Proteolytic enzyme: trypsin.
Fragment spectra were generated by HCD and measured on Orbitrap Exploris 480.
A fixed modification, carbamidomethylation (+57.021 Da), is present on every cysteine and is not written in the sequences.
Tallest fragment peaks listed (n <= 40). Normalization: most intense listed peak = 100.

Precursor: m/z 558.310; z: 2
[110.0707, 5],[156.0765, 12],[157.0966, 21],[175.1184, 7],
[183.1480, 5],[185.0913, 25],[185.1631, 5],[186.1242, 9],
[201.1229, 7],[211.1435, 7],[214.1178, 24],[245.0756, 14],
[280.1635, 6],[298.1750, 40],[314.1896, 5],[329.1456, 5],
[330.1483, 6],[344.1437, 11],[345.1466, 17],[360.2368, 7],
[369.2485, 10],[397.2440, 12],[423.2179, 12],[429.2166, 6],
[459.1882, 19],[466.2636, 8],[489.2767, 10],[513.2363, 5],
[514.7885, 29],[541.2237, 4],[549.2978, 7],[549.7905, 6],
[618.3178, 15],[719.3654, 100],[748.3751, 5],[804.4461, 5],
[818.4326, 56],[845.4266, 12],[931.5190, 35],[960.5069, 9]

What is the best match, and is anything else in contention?
SPLVTEEGKR
Confidence: very likely, 90%

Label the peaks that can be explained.
157.0966	a(2)
175.1184	y(1)
183.1480	internal-PL-28
185.0913	b(2)
186.1242	internal-GK
201.1229	internal-VT
211.1435	internal-PL
280.1635	b(3)-18
298.1750	b(3)
360.2368	y(3)
369.2485	a(4)
397.2440	b(4)
466.2636	y(8)^2
489.2767	y(4)
514.7885	y(9)^2
549.2978	prec-18^2
549.7905	prec-17^2
618.3178	y(5)
719.3654	y(6)
818.4326	y(7)
931.5190	y(8)

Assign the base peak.
Identity of m/z 719.3654: y(6) - the last 6 residues (TEEGKR), charge 1+.

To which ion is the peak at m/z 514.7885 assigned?
The peak at m/z 514.7885 belongs to y(9)^2, i.e. the last 9 residues (PLVTEEGKR), charge 2+.